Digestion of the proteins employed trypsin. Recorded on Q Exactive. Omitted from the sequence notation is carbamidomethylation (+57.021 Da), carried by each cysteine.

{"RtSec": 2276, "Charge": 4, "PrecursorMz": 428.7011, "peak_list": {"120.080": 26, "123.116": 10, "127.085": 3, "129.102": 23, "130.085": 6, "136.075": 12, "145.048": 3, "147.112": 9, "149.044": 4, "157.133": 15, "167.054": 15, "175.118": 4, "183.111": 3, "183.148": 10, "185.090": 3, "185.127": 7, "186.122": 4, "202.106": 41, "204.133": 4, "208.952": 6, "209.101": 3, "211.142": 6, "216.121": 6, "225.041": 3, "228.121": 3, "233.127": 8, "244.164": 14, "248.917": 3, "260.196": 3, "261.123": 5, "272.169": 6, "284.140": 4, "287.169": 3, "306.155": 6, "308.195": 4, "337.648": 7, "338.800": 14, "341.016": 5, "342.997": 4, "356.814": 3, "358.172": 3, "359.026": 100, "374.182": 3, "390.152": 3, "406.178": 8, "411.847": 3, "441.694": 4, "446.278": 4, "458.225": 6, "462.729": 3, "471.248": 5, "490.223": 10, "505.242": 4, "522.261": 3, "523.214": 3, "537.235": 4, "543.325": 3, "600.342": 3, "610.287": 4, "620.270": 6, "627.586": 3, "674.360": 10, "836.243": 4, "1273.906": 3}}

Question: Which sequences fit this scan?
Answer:
  LPPYFDPAHHDAM(+15.99)GK | 99%

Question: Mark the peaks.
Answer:
F immonium	120.080
y1-H2O	129.102
y1-NH3	130.085
Y immonium	136.075
y1	147.112
a2	183.148
y2-H2O	186.122
y2	204.133
b2	211.142
y3-CH4SO	287.169
int. PAH	306.155
b3	308.195
y6²⁺	337.648
int. PPY	358.172
int. HHD	390.152
y7²⁺	406.178
y8²⁺	441.694
y9-CH4SO²⁺	458.225
y9²⁺	490.223
int. PPYF	505.242
int. PYFD	523.214
y5	537.235
y6-CH4SO	610.287
int. PPYFD	620.270

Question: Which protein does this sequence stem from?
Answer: Dihydroorotate dehydrogenase (pyrD, A0A0K2G972), residues 163 to 177.

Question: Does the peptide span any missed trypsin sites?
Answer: The peptide contains none.

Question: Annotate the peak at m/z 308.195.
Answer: The annotation at m/z 308.195 is b3, which stands for the first 3 residues (LPP), charge 1+.